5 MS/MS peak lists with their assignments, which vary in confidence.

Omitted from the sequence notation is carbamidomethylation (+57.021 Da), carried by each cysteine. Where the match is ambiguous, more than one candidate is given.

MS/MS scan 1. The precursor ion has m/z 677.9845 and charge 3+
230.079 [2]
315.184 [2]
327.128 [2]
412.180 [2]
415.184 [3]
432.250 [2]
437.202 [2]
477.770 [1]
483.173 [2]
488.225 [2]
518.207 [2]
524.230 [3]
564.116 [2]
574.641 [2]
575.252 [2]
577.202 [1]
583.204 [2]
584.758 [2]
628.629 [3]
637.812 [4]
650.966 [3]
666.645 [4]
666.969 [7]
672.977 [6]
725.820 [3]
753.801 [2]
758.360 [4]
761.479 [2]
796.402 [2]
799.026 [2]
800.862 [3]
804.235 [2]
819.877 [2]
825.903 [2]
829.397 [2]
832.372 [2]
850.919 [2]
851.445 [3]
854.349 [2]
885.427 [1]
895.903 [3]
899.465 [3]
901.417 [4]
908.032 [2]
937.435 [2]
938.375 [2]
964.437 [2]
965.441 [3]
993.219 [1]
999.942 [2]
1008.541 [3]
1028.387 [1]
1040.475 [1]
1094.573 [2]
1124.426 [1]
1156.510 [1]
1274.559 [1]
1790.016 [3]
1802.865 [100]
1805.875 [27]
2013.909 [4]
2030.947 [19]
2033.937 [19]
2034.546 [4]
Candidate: unassigned
Observed mass: 2030.932 Da

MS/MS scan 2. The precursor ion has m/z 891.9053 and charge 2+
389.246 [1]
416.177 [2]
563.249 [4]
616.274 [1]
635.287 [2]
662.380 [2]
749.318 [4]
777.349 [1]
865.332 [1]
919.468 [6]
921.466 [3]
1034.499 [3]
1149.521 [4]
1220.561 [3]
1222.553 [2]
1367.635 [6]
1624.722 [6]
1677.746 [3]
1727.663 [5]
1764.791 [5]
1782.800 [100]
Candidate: SAAGEFADDPCSSVK[+86.0368]R
Est. probability: 90%
Formula: C73H115N21O29S; Matched intensity: 89%; Taxon: Mus musculus; Observed mass: 1781.796 Da; Order not shown by the fragments: S1-A2, G4-E5, P10-C11, S12-V14, K15-R16
Marked peaks: {"389.246": "y2", "662.380": "y5", "919.468": "y7", "1034.499": "y8", "1149.521": "y9", "1220.561": "y10", "1367.635": "y11", "777.349": "y13(2+)", "1624.722": "y14", "416.177": "b5", "563.249": "b6", "749.318": "b8", "1677.746": "y15-18", "616.274": "b7-18", "1782.800": "prec"}

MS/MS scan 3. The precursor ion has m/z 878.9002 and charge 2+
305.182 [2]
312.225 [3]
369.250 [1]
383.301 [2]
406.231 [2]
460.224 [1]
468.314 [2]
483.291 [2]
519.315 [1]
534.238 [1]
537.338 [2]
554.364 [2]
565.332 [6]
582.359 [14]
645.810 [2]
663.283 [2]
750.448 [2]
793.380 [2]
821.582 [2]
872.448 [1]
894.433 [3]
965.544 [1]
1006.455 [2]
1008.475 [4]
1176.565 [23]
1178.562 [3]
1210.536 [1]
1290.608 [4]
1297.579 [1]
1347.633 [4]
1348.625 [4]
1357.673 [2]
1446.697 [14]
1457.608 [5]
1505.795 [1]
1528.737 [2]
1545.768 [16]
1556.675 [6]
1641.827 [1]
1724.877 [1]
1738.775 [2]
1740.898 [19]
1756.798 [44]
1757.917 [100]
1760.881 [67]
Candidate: SLVCSGFEK[+86.0368]EEEEK
Est. probability: 35%
Observed mass: 1755.786 Da
Marked peaks: {"534.238": "y4", "663.283": "y5", "1006.455": "y7", "1210.536": "y9", "1297.579": "y10", "1457.608": "y11", "1556.675": "y12", "460.224": "b4", "1756.798": "prec"}

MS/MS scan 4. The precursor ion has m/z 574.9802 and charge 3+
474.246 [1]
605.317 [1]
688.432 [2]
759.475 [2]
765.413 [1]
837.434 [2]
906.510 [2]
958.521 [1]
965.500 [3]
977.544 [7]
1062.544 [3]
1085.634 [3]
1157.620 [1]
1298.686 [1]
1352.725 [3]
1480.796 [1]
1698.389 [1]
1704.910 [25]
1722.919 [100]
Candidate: ELQHHVK[+86.0368]SVTAPYK
Est. probability: 35%
Observed mass: 1721.919 Da
Marked peaks: {"765.413": "y7", "1352.725": "y11", "1480.796": "y12", "958.521": "b7", "1298.686": "b11-18", "1722.919": "prec"}

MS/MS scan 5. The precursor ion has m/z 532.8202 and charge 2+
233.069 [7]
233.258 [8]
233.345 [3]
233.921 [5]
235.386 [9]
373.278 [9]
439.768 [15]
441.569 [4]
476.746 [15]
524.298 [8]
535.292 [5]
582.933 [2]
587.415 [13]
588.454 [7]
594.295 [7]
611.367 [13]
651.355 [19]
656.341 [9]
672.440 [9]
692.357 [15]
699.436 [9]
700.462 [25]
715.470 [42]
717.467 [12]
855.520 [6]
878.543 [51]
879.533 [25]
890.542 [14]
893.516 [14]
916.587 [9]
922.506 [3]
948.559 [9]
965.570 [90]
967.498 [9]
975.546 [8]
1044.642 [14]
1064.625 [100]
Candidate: VSYQK[+86.0368]LLK
Est. probability: 90%
Formula: C50H85N11O14; Matched intensity: 39%; Taxon: Mus musculus; Observed mass: 1063.626 Da; Order not shown by the fragments: L6-K8
Marked peaks: {"373.278": "y3", "587.415": "y4", "715.470": "y5", "878.543": "y6", "439.768": "y6(2+)", "965.570": "y7", "692.357": "b5", "524.298": "prec-17(2+)"}

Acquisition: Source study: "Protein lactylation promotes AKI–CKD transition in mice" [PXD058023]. Sample origin: Mus musculus. For digestion, trypsin was used. Acquired on timsTOF Pro. Where isotope peaks gave a fragment's charge, it was converted to its singly charged m/z.